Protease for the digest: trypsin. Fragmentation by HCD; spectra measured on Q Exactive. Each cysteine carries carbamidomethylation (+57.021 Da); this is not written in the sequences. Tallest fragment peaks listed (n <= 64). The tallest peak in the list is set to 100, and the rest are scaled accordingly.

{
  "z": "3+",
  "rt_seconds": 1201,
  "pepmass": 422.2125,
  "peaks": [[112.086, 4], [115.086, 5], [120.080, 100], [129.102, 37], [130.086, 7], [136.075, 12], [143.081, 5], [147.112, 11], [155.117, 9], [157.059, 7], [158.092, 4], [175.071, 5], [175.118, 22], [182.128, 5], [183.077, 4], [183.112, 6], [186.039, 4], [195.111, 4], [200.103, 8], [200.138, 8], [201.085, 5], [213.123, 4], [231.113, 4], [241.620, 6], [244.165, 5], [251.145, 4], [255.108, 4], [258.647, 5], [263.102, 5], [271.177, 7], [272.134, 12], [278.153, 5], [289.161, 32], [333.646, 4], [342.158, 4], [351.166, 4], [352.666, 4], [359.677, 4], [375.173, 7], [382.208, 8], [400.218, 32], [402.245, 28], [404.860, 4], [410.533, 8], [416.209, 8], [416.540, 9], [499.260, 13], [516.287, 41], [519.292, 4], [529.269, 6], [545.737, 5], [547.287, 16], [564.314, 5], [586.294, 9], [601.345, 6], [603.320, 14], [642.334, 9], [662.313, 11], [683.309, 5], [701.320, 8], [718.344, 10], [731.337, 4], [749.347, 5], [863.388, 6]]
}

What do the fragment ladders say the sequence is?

Given a precursor m/z of 422.2125 and a charge of 3+, the neutral mass equals 1263.616 Da.

y series from the C-terminal end, starting value H2O + H+ (19.018):
y1 175.118: +156.100 = R
y2 289.161: +114.043 = N
y3 402.245: +113.084 = L/I
y4 516.287: +114.042 = N
y5 603.320: +87.033 = S
y6 718.344: +115.024 = perhaps D
From the last y ion to the whole peptide (MH+): 546.28 = an open gap

b-ion series, N-terminus onward, starting at 1.007 (a proton):
b2 200.138: +199.131 = maybe A + K; order not shown
b3 271.177: +71.039 = A
b4 400.218: +129.041 = E
b5 547.287: +147.069 = F
b6 662.313: +115.026 = perhaps D
b7 749.347: +87.034 = S
b8 863.388: +114.041 = N
From the last b ion to the whole peptide (MH+ - H2O): 383.22 = an open gap

Combined: <199.131>AEF<115.026>SNLNR. These steps give only the mass of each gap. L stands for leucine or isoleucine, which have the same mass.

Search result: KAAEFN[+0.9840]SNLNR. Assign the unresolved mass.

The gap of 199.131 is KA, calculated 199.132.
The gap of 115.026 is N[+0.9840], calculated 115.027.
The whole peptide comes to 1263.621 Da, against 1263.616 measured.

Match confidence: confident, 99%
Peak labels: imm F at 120.080 | y4 at 516.287 | y2 at 289.161 | b4 at 400.218 | y3 at 402.245 | y1 at 175.118 | b5 at 547.287 | y5 at 603.320 | y4-NH3 at 499.260 | y2-NH3 at 272.134 | b6 at 662.313 | y6 at 718.344 | y5-NH3 at 586.294 | prec-NH3+++ at 416.540 | y6-NH3 at 701.320 | b4-H2O at 382.208 | prec-H2O+++ at 416.209 | b2 at 200.138 | b3 at 271.177 | b7++ at 375.173 | b8 at 863.388 | b2-NH3 at 183.112 | internal-AA at 143.081 | b7 at 749.347 | y4++ at 258.647 | b2-H2O at 182.128 | internal-AE at 201.085 | internal-FN[+0.9840] at 263.102 | internal-AA-CO at 115.086 | y1-NH3 at 158.092 | y6++ at 359.677 | y6-NH3++ at 351.166 | imm R-NH3 at 112.086 | internal-AE-H2O at 183.077 | b7-H2O at 731.337 | a5 at 519.292